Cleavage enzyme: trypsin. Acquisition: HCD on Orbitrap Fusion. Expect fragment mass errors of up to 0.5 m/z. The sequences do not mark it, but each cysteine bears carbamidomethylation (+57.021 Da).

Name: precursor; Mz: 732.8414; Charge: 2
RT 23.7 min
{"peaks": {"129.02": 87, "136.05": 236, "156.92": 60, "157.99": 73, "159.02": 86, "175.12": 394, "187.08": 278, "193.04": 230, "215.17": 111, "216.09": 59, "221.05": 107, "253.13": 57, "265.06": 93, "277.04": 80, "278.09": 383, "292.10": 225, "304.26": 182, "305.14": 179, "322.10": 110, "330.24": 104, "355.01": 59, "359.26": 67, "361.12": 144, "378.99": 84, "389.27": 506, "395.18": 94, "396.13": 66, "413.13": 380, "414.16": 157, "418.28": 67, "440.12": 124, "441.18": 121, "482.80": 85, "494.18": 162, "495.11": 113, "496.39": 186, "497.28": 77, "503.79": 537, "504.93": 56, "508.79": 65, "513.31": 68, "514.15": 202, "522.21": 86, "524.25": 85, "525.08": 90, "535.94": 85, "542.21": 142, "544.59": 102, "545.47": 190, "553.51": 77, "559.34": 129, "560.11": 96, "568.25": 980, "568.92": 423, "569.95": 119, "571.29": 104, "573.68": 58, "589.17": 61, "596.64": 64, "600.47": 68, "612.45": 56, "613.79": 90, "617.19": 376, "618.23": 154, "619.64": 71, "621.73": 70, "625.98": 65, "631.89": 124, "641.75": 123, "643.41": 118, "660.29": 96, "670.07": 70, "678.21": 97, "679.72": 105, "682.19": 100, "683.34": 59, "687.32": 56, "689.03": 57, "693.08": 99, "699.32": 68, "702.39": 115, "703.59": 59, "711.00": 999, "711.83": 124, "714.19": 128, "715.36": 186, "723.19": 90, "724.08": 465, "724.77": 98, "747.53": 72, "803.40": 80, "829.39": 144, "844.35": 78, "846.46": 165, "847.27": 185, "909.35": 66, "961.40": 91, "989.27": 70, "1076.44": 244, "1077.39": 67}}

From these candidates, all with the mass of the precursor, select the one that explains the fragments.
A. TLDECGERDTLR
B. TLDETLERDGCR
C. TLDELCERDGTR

A, that is, TLDECGERDTLR. Matched b and y ion counts: 15 for A, 8 for B and 8 for C.

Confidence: 99%
Fragment ions: y1 175.12; a2 187.08; b2 215.17; b3 330.24; y3 389.27; y6^2 395.18; y8^2 503.79; y9^2 568.25; y10^2 625.98; y5-17 643.41; y5 660.29; p-18^2 724.08; y7-17 829.39; y7 846.46; b8 961.40; b9 1076.44; b9 M+1 1077.39